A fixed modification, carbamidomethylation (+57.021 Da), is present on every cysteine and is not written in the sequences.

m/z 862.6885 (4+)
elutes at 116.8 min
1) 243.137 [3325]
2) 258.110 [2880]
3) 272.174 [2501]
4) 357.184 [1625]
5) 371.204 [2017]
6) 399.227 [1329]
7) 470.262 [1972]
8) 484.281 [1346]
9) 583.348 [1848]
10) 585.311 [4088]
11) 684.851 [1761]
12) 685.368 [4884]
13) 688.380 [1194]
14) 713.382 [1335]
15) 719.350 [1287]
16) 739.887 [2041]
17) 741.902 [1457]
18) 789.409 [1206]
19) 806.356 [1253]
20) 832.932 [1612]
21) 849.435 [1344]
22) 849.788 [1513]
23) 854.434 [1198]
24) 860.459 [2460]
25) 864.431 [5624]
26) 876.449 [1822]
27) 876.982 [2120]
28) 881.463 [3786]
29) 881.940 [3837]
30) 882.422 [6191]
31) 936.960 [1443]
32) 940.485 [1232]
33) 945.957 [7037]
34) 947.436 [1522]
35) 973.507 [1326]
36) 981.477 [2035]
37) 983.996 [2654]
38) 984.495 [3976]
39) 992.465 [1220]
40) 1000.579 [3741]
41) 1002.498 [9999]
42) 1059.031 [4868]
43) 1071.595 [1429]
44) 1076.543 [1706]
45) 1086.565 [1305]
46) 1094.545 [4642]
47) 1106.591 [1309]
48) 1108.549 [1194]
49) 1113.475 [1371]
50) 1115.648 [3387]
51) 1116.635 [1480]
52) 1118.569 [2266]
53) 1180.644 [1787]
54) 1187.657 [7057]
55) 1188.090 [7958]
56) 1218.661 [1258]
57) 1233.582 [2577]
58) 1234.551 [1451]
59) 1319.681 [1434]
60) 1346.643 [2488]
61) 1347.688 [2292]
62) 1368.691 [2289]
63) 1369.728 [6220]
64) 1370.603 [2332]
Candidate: VMEPDPNSENIAAISQSSVGSDLFVFKPSEPR
Probability correct: 90%
Next best: nothing close
Modifications: none
Calculated monoisotopic mass: 3446.6664 Da
Mass error: +17.0 ppm
Backbone bonds with an ion: 10 of 31
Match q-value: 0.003
Residues whose order the peaks leave open: V1-I14, G20-L23, F24-V25, K27-E30, P31-R32
Peak identities:
272.174: y(2)
713.382: y(6)
860.459: y(7)
1106.591: y(9)
739.887: y(13)^2
789.409: y(14)^2
832.932: y(15)^2
876.449: y(16)^2
940.485: y(17)^2
983.996: y(18)^2
984.495: y(18)^2 isotope

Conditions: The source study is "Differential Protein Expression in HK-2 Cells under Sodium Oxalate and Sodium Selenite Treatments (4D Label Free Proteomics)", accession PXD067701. The sample originates from Homo sapiens. Sample details: strain: HK-2; material: cells. Proteins were cut into peptides with trypsin. How were the spectra acquired? On Q Exactive, using HCD.